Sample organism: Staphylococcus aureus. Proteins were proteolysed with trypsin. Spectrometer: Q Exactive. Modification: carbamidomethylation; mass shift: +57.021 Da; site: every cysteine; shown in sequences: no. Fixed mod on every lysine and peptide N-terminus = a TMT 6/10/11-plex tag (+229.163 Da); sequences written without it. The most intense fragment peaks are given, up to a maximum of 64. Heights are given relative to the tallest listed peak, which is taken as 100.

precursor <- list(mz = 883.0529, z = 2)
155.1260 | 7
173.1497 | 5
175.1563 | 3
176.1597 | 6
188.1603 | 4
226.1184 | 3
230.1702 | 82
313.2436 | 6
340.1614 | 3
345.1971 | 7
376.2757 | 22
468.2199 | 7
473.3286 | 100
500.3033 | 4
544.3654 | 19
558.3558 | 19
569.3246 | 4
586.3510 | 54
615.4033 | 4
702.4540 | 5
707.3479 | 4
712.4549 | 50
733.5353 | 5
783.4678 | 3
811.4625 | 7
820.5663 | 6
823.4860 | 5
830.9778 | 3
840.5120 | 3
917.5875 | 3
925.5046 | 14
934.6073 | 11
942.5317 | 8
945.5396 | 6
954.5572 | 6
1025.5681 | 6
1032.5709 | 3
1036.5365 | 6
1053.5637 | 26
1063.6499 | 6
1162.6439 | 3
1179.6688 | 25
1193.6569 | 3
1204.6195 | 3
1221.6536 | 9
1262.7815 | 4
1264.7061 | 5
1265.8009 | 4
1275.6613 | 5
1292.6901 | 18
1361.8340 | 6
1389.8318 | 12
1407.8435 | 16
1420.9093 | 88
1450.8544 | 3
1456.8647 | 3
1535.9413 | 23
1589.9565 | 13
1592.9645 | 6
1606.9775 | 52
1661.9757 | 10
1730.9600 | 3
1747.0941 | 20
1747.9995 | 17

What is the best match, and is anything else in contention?
DKENSKK
ID confidence: confident

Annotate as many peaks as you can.
cleaved tag at 230.1702, b1 at 345.1971, y1 at 376.2757, b2 at 702.4540, y2 at 733.5353, y3 at 820.5663, y4-NH3 at 917.5875, y4 at 934.6073, b4 at 945.5396, b5 at 1032.5709, y5 at 1063.6499, a6 at 1361.8340, b6 at 1389.8318, y6 at 1420.9093